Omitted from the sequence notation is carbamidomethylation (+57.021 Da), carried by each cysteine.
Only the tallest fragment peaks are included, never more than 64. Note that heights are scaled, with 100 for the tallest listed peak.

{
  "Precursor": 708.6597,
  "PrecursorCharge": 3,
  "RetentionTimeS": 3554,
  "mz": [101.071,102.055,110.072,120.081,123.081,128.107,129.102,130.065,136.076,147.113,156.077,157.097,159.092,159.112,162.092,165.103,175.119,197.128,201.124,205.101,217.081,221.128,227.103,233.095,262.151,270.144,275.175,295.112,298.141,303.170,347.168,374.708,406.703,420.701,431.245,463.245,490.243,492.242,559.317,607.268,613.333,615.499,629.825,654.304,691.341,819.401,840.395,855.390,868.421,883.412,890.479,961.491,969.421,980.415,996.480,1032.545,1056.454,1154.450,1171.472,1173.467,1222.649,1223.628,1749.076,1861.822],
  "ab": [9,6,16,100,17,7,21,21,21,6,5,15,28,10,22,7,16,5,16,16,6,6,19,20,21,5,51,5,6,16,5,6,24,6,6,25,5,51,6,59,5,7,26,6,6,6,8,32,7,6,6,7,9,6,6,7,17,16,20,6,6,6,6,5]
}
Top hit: (ac)-IYKDMFLDSNFTDTESR (prob. 0.99)
PTMs: acetylation on the N-terminus; Molecular formula: C93H138N22O33S; Theoretical neutral mass: 2122.9517 Da; Mass error: +2.6 ppm; Bonds covered: 10 of 16; Protein match: Mitogen-activated protein kinase kinase kinase 5 (MAP3K5, Q99683); Residues: 396-412; Neutral mass: 2122.957 Da; Order not shown by the fragments: I1-M5, F11-T12, T14-E15
Ions assigned:
| m/z | ion |
|---|---|
| 175.119 | y1 |
| 262.151 | y2 |
| 492.242 | y4 |
| 607.268 | y5 |
| 855.390 | y7 |
| 969.421 | y8 |
| 1056.454 | y9 |
| 1171.472 | y10 |
| 347.168 | b5^2+ |
| 840.395 | b6 |
| 420.701 | b6^2+ |
| 1154.450 | y10-NH3 |
| 128.107 | a1 |
| 217.081 | int TD |
| 102.055 | immonium E |
| 120.081 | immonium F |
| 136.076 | immonium Y |

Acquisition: Sample organism: Homo sapiens. Conditions of this sample: tag: HA. Proteolysis was carried out with trypsin. The spectra were recorded with HCD fragmentation.